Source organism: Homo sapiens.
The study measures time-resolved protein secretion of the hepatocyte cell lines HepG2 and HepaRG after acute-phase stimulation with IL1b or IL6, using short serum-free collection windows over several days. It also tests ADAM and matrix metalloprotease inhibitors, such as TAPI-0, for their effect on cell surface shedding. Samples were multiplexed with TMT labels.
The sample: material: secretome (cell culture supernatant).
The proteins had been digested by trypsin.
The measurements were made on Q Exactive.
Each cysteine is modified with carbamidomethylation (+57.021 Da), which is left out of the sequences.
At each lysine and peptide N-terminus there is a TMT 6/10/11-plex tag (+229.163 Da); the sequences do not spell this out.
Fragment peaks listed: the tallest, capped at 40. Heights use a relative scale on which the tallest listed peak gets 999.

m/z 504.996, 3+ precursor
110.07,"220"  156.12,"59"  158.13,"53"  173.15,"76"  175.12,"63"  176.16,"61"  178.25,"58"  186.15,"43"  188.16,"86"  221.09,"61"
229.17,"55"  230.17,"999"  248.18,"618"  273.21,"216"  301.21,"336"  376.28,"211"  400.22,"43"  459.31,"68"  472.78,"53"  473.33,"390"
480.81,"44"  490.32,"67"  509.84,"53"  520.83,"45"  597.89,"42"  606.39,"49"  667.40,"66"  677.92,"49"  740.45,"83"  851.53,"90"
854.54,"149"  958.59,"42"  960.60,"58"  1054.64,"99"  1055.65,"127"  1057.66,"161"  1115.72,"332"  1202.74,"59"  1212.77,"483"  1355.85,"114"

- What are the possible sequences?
  APPTSKPK, confident

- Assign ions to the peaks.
  y1 376.28, y2 473.33, y4²⁺ 459.31, y5²⁺ 509.84, y6 1115.72, y7 1212.77, b1 301.21, b6²⁺ 520.83, y7-H2O²⁺ 597.89, a1 273.21, int PPTSK 740.45, intact tag 230.17

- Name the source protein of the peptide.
  Ankyrin repeat and SAM domain-containing protein 1A (ANKS1A, Q92625), residues 607 to 614.

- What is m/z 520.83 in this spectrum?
  It is b6²⁺ at m/z 520.83: the first 6 residues (APPTSK), charge 2+.

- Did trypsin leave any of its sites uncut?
  None were missed.

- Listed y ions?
  y1, y2, y4, y5, y6 and y7.